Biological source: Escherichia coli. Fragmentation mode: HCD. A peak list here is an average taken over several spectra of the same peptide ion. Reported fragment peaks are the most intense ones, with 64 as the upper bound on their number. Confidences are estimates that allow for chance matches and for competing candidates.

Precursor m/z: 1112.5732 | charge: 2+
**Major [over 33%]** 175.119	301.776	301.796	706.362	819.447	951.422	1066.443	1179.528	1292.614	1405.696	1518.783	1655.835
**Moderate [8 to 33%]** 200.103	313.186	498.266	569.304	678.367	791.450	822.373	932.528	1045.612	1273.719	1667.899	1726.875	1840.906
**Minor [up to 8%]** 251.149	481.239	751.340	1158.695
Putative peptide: AQLANAHILLLDEATSC(+57.02)LDR - very strong
Mods: carbamidomethylation on C17
Chemical formula: C94H158N28O32S
Theoretical neutral mass: 2223.1318 Da
Cleavages seen: 14 of 19
Peak assignments: 1405.696 -> y12+, 706.362 -> b7+, 819.447 -> b8+, 1518.783 -> y13+, 1292.614 -> y11+, 951.422 -> y8+, 175.119 -> y1+, 1179.528 -> y10+, 1655.835 -> y14+, 1066.443 -> y9+, 200.103 -> b2+, 932.528 -> b9+, 1045.612 -> b10+, 313.186 -> b3+, 678.367 -> a7+, 569.304 -> b6+, 498.266 -> b5+, 791.450 -> a8+, 1840.906 -> y16+, 1273.719 -> b12+, 1726.875 -> y15+, 822.373 -> y7+, 1158.695 -> b11+, 481.239 -> b5-NH3+, 751.340 -> y6+, 251.149 -> internal-HI